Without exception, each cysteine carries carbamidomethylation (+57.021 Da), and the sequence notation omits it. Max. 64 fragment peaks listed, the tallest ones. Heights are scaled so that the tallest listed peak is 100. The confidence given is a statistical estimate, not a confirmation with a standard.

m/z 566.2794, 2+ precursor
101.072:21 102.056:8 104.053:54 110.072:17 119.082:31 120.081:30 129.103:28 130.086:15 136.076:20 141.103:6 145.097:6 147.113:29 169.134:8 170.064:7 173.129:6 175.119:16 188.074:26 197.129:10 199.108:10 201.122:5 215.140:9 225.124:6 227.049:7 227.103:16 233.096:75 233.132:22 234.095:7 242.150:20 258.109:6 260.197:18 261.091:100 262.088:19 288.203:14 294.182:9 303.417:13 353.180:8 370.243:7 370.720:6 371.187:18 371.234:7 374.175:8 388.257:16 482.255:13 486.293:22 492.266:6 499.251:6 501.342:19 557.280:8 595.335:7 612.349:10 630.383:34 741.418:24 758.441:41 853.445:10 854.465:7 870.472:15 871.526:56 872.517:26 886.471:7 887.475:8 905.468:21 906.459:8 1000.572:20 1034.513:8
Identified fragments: 147.11 = y1 +K; 294.18 = y2 +F; 482.26 = y4 +ST; 595.34 = y5 +L; 870.47 = y7 +QF; 262.09 = b2 +TC; 129.10 = y1-H2O; 130.09 = y1-NH3; 853.45 = y7-NH3; 234.10 = a2; 557.28 = prec-H2O++; 101.07 = immonium Q; 120.08 = immonium F
Suggested sequence: TCQFLSTFK (0.90)
Mods: only the fixed ones
Chemical formula: C51H78N12O15S
Monoisotopic mass: 1130.5430 Da
Precursor error: +1.1 ppm
Backbone bonds with an ion: 5 of 8
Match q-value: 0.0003
From protein: Serpin B9 (SERPINB9, P50453)
Protein's organism: Homo sapiens
Observed mass: 1130.544 Da
Another precursor seems to contribute: MELQEIQLK (2+), giving 260.20 = y2; 261.09 = b2; 374.18 = b3; 388.26 = y3; 501.34 = y4; 630.38 = y5; 758.44 = y6; 871.53 = y7; 1000.57 = y8

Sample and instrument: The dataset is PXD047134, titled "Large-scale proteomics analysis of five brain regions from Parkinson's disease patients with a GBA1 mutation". Material from Homo sapiens was analysed. Sample conditions: material: brain tissue; clinical group: idiopathic Parkinson's disease. Digestion enzyme: trypsin. The instrument in this experiment was Q Exactive HF; ions were fragmented by HCD.